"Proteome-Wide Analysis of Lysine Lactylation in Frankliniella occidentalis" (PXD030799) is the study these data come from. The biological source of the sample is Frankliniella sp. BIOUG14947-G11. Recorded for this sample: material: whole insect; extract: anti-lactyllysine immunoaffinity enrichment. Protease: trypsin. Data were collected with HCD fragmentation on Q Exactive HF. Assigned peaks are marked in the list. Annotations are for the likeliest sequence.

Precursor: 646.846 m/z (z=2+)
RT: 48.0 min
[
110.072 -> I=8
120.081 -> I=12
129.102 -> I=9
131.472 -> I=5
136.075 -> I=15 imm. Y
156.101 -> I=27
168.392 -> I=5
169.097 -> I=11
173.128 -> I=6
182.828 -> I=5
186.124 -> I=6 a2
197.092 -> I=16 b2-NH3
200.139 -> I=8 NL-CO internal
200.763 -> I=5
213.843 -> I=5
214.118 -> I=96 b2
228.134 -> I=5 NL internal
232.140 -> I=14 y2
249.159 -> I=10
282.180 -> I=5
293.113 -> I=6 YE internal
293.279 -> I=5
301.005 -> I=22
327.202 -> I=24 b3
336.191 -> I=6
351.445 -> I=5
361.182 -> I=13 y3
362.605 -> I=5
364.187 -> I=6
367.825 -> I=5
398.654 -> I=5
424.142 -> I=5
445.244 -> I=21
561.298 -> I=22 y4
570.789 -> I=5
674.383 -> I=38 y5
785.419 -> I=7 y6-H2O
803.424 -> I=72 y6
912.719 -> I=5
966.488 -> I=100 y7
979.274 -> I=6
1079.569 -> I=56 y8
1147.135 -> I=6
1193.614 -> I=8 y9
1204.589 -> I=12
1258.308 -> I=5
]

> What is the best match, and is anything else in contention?
VNLYELK[+72.0211]EGR (very likely)

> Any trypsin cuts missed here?
Zero.

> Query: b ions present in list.
b2 and b3.